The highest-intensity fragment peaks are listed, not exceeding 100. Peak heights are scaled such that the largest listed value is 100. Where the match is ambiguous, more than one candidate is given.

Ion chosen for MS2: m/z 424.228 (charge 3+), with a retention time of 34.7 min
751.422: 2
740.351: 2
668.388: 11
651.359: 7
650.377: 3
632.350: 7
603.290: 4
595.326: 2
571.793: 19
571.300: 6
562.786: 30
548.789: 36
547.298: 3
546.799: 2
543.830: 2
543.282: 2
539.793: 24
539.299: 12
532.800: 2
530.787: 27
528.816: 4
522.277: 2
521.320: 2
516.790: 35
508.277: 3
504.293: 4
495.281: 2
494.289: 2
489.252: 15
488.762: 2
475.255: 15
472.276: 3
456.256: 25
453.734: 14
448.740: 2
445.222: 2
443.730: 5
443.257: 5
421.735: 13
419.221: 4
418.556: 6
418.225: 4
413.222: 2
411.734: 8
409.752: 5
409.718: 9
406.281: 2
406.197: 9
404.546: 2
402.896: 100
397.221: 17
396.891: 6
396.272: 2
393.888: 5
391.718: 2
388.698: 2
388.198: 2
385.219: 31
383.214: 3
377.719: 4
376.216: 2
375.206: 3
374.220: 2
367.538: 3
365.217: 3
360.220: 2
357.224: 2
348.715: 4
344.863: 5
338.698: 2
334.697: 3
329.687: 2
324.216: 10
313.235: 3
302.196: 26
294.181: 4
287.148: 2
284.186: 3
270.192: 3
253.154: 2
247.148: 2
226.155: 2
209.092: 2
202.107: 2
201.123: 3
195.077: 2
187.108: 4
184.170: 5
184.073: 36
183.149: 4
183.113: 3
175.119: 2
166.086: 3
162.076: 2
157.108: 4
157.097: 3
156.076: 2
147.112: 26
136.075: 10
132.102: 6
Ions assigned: 147.112 = y1+ | 294.181 = y2+ | 365.217 = y3+ | 183.113 = y3++ | 521.320 = y4+ | 668.388 = y5+ | 334.697 = y5++ | 443.730 = y7++ | 270.192 = b2+ | 385.219 = b3+ | 456.256 = b4+ | 603.290 = b5+ | 453.734 = b7++ | 489.252 = b8++ | 562.786 = b9++ | 504.293 = y4-NH3+ | 651.359 = y5-NH3+ | 751.422 = y6-CH4SO+ | 411.734 = y7-CH4SO++ | 548.789 = y9-H2O++ | 445.222 = b7-NH3++ | 357.224 = a3+ | 402.896 = p-CH4SO+++ | 418.225 = p-H2O+++ | 418.556 = p-NH3+++
Proposed sequence: RLDAM(ox)FRAFK
Certainty: 0.99
PTMs: oxidation on M5
Chemical formula: C57H91N17O14S
Calculated monoisotopic mass: 1269.6652 Da
Explained intensity: 44%
Backbone bonds with an ion: 8 of 9
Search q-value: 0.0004
Observed mass: 1269.662 Da
Order not fixed by the main ion series: R1-L2

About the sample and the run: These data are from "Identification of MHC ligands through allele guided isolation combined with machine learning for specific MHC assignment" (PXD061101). Organism: Homo sapiens. Sample details: strain: LP-1; material: cell line MHC class I immunopeptides; extract: sequential acetonitrile elution (mix). The peptides were not produced by a protease digestion step. Instrument: Q Exactive (fragmentation by HCD).